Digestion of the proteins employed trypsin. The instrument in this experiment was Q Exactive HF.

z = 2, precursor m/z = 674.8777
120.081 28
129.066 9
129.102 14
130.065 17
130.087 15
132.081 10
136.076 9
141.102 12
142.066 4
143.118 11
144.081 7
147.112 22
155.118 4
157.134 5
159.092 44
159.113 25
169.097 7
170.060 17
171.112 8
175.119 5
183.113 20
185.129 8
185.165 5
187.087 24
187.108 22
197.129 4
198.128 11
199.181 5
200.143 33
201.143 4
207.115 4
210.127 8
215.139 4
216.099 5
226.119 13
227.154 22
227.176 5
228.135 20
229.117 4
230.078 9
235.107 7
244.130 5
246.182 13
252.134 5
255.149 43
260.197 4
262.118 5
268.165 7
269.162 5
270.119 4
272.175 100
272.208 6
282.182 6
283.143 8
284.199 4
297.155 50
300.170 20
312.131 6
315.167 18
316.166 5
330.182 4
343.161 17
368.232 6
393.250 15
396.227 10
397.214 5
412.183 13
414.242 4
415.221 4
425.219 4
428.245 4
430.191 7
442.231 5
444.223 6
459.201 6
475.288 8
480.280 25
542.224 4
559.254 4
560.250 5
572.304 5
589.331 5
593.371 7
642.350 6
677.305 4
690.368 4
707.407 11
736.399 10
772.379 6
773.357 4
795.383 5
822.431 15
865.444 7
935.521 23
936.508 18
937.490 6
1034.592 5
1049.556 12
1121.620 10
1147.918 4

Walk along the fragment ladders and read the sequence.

A neutral mass of 1347.741 Da follows from the precursor at m/z 674.8777 with charge 2+.

y ladder (C-terminus first), start = water + proton (19.018):
y1 147.112: +128.094 = K
y2 246.182: +99.070 = V
y3 393.250: +147.068 = F
y4 480.280: +87.030 = S
y5 593.371: +113.091 = L/I
y6 707.407: +114.036 = N
y7 822.431: +115.024 = D
y8 935.521: +113.090 = L/I
y9 1034.592: +99.071 = V
y10 1121.620: +87.028 = S
Interval from the last y ion to the full peptide (MH+): 227.13 = a gap, perhaps A + R, or L/I + N, or Q + V

The b series is read from the N-terminus and starts from a proton (1.007):
b ion 129.066: +128.059 = a gap, perhaps Q, or A + G
b ion 228.135: +99.069 = V
b ion 315.167: +87.032 = S
b ion 414.242: +99.075 = V
b ion 642.350: +228.108 = a gap, perhaps D + L/I, or E + V, or M + P

Putting the steps together: <128.059>VSVLDNLSFVK. This is not a full sequence. L = Leu or Ile.

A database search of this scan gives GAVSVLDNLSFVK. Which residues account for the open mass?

- GA: calculated 128.059, observed 128.059
Its calculated mass is 1347.740 Da, and the precursor gives 1347.741.

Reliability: almost certain
Identified fragments:
b4-H2O: 297.155
a3: 200.143
imm F: 120.081
y4: 480.280
y8: 935.521
y1: 147.112
b3: 228.135
b4: 315.167
int(LDN): 343.161
y3: 393.250
y1-NH3: 130.087
y7: 822.431
y1-H2O: 129.102
y2: 246.182
y6: 707.407
y10: 1121.620
b5-H2O: 396.227
b2: 129.066
b3-H2O: 210.127
y5: 593.371
int(DNLS): 430.191
b7: 642.350
int(VLDN): 442.231
y9: 1034.592
b5: 414.242
int(SVLD): 415.221
Likely co-fragmented peptide: WILAEFNNTIK [z=2] - y2 260.197, b2 300.170, y4 475.288, y5 589.331, y6 736.399, y7 865.444